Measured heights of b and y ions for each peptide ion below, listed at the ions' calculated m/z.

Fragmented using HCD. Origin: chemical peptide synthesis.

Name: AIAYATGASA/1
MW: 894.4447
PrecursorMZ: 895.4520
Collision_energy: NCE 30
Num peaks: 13
177.09 130 y(2)
185.13 370 b(2)
248.12 100 y(3)
256.17 999 b(3)
305.15 60 y(4)
406.19 280 y(5)
419.23 340 b(4)
477.23 130 y(6)
490.27 90 b(5)
591.31 50 b(6)
640.29 80 y(7)
648.34 160 b(7)
719.37 80 b(8)

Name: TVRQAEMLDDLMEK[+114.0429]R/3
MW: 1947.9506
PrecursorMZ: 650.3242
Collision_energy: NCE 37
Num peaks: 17
175.12 460 y(1)
201.12 300 b(2)
343.19 40 b(6)++
357.22 120 b(3)
417.26 400 y(2)
546.30 400 y(3)
556.32 150 b(5)
677.34 739 y(4)
685.36 999 b(6)
790.42 360 y(5)
816.40 659 b(7)
905.45 320 y(6)
929.49 50 b(8)
1020.48 390 y(7)
1044.51 110 b(9)
1133.56 90 y(8)
1159.54 400 b(10)

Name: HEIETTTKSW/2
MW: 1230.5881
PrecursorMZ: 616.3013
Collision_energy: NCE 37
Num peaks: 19
205.10 320 y(1)
267.11 999 b(2)
292.13 320 y(2)
362.19 360 y(6)++
380.19 300 b(3)
420.22 150 y(3)
483.25 20 y(8)++
509.24 280 b(4)
514.26 70 b(9)++
521.27 60 y(4)
610.28 130 b(5)
622.32 30 y(5)
711.33 70 b(6)
723.37 30 y(6)
812.38 70 b(7)
852.41 30 y(7)
940.47 30 b(8)
965.49 40 y(8)
1094.54 20 y(9)

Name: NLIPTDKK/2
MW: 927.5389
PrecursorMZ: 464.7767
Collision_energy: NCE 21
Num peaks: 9
228.13 400 b(2)
275.21 80 y(2)
294.67 10 y(5)++
341.22 370 b(3)
351.21 30 y(6)++
407.76 20 y(7)++
588.34 999 y(5)
654.35 20 b(6)
701.42 390 y(6)

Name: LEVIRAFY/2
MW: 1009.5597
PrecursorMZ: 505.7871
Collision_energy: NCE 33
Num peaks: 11
182.08 100 y(1)
243.13 360 b(2)
329.15 20 y(2)
342.20 40 b(3)
556.29 100 y(4)
611.39 30 b(5)
669.37 310 y(5)
682.42 40 b(6)
768.44 999 y(6)
829.49 60 b(7)
897.48 380 y(7)

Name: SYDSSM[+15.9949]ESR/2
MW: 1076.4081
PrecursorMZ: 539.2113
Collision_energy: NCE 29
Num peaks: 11
175.12 40 y(1)
251.10 300 b(2)
262.15 80 y(2)
313.13 20 y(5)++
366.13 180 b(3)
391.19 30 y(3)
495.70 30 y(8)++
538.23 70 y(4)
625.26 130 y(5)
712.29 370 y(6)
827.32 999 y(7)